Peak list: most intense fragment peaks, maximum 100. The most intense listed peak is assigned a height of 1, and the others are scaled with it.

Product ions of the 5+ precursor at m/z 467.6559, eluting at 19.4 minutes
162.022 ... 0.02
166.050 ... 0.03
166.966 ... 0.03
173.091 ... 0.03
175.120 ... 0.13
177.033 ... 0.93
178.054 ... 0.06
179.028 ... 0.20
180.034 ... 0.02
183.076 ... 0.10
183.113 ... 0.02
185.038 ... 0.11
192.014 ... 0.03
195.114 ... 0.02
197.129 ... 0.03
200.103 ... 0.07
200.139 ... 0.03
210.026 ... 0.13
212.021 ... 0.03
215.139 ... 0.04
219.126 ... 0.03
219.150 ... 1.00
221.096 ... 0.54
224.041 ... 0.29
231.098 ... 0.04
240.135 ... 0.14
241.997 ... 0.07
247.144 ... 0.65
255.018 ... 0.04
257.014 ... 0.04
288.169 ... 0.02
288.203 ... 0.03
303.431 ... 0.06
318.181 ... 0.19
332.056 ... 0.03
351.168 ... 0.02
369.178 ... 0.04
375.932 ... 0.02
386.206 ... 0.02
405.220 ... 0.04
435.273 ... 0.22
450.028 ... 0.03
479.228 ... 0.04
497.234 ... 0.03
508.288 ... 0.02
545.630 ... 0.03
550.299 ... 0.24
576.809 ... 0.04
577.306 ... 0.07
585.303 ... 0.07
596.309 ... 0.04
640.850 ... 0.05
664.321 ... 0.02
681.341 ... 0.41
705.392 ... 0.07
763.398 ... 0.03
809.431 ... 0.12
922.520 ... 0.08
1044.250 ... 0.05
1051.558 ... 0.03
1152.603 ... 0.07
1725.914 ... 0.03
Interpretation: AQEKQVQLEKTELKMDFLR
Certainty: 0.99
Modifications: none; Precursor error: +0.8 ppm; Intensity explained: 25%; Backbone bonds with an ion: 13 of 18; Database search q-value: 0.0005; From protein: Dachshund homolog 1 (DACH1, Q9UI36); Residues: 638-656; Order taken from the database: A1-Q2, E3-Q5, V6-Q7, L8-E9
Fragment matches:
y5 681.341
y4 550.299
y3 435.273
y1 175.120
y6 809.431
b2-NH3 183.076
y7 922.520
b2 200.103
y9 1152.603
b5 585.303
y10^2+ 640.850
y6^2+ 405.220
y9^2+ 576.809
y8 1051.558
y2 288.203
int. QEK 386.206
y12^3+ 508.288
y5-NH3 664.321

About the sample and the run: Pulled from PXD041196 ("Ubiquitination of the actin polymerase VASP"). Sample: Homo sapiens. Sample conditions: strain: HEK293; material: immunoprecipitated Myc-VASP gel band; genotype: overexpression of Myc-tagged human VASP; treatment: MG-132; dose: 10 µM; time: 1 h; extract: Myc immunoprecipitation. The protease used was trypsin. Setup: Q Exactive HF, HCD.